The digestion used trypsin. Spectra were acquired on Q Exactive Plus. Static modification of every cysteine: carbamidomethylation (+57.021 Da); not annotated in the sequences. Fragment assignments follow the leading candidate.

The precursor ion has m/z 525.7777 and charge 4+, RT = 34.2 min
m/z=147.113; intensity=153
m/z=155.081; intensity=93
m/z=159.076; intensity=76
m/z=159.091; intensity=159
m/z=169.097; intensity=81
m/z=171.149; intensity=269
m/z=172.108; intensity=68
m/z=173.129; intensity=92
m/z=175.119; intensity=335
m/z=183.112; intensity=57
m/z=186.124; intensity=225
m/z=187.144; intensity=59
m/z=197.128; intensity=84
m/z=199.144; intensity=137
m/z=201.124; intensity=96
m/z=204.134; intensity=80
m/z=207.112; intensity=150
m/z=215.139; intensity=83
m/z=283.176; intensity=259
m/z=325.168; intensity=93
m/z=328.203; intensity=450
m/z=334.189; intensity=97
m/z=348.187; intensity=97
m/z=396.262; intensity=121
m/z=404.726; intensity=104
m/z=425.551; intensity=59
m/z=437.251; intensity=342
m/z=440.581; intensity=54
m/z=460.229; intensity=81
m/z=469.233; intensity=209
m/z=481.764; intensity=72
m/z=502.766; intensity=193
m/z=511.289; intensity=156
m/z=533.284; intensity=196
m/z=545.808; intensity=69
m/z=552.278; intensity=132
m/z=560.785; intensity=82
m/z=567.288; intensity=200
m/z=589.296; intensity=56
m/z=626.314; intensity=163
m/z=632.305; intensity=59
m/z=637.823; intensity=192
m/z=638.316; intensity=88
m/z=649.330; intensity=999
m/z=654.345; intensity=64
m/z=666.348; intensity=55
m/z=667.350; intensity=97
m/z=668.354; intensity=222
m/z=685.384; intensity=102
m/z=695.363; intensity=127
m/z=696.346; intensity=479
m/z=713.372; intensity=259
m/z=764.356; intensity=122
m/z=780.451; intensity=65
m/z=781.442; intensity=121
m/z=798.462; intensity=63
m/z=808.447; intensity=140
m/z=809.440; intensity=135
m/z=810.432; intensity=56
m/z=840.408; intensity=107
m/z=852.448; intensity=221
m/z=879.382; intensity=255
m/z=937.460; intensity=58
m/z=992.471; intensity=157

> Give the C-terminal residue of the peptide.
R, arginine.

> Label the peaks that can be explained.
175.119 = y1+ +R | 437.251 = y3+ +YV | 552.278 = y4+ +D | 649.330 = y5+ +P | 325.168 = y5++ | 764.356 = y6+ +D | 879.382 = y7+ +D | 992.471 = y8+ +I | 560.785 = y9++ +K | 589.296 = y10++ +G | 637.823 = y11++ +P | 425.551 = y11+++ | 713.372 = b6+ | 632.305 = y5-NH3+ | 533.284 = b5-NH3+ | 695.363 = b6-H2O+ | 696.346 = b6-NH3+ | 348.187 = b6-H2O++ | 808.447 = b7-H2O+ | 404.726 = b7-H2O++ | 481.764 = b9-H2O++ | 545.808 = b10-H2O++ | 155.081 = internal PG | 169.097 = internal PA | 186.124 = internal GK | 283.176 = internal PGK | 396.262 = internal IPGK | 511.289 = internal PGKID | 626.314 = internal PGKIDD

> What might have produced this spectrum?
QPRPAYIPGKIDDPDYVR, probability 0.99

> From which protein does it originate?
2-isopropylmalate synthase (PTTT1_LOCUS46617, A0A8J9SG73), residues 74 to 91.

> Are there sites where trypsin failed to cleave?
missed=1; after K10.

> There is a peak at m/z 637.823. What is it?
The annotation at m/z 637.823 is y11++, which stands for the last 11 residues (PGKIDDPDYVR), charge 2+.